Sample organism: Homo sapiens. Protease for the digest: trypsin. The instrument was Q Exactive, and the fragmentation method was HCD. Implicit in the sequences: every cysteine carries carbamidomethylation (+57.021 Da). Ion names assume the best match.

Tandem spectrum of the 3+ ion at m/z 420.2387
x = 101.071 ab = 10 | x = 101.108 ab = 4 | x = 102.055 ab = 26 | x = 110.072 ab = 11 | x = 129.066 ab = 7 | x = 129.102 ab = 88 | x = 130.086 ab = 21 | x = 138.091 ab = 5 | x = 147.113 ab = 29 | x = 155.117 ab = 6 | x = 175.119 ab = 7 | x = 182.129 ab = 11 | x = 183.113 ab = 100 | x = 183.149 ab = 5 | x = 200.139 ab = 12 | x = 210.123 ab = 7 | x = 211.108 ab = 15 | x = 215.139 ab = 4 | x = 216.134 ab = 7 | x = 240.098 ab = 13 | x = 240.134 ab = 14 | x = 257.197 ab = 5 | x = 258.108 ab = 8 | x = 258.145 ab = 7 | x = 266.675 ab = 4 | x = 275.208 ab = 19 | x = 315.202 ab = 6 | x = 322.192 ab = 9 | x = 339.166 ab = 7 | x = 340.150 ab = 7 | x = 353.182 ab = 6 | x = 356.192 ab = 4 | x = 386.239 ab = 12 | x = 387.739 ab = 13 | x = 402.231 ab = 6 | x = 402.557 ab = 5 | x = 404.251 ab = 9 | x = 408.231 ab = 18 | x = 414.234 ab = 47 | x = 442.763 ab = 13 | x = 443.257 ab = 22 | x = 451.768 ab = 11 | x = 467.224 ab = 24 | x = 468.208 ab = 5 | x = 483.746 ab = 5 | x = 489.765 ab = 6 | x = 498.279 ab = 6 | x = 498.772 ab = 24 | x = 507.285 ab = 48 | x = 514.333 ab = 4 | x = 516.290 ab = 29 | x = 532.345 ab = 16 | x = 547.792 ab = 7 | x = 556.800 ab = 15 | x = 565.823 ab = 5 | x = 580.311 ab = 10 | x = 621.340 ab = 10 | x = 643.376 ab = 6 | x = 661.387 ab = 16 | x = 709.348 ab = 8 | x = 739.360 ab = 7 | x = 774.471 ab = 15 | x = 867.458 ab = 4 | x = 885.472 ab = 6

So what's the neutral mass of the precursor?
Evaluating 3 × (m/z − 1.00728) gives 1257.694 Da.

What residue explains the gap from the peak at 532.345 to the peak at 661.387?
It works out to 129.042, which fits glutamate (E) (residue mass 129.043).

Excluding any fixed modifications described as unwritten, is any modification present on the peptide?
None to report.

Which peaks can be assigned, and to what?
a1 = 101.071, imm K = 101.108, imm E = 102.055, y1-H2O = 129.102, y1-NH3 = 130.086, y1 = 147.113, a2 = 200.139, b2-H2O = 210.123, b2-NH3 = 211.108, internal EQ-H2O = 240.098, internal EK-H2O = 240.134, y2-H2O = 257.197, internal EQ = 258.108, internal EK = 258.145, y4^2 = 266.675, y2 = 275.208, y5-H2O^2 = 322.192, b3-H2O = 339.166, b3-NH3 = 340.150, y3-H2O = 386.239, y6^2 = 387.739, y3 = 404.251, precursor-H2O^3 = 414.234, y7-H2O^2 = 442.763, y7-NH3^2 = 443.257, y7^2 = 451.768, b4-H2O = 467.224, b4-NH3 = 468.208, b8-H2O^2 = 483.746, y8-H2O^2 = 507.285, y4-H2O = 514.333, y8^2 = 516.290, y4 = 532.345, b9-H2O^2 = 547.792, b9^2 = 556.800, y9^2 = 565.823, b5-H2O = 580.311, y5-H2O = 643.376, y5 = 661.387, b6-H2O = 709.348, y6 = 774.471

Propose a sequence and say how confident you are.
- QVEQLEKEKK: near certain

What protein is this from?
Eukaryotic translation initiation factor 3 subunit A (EIF3A, Q14152), residues 673 to 682.

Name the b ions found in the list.
b9.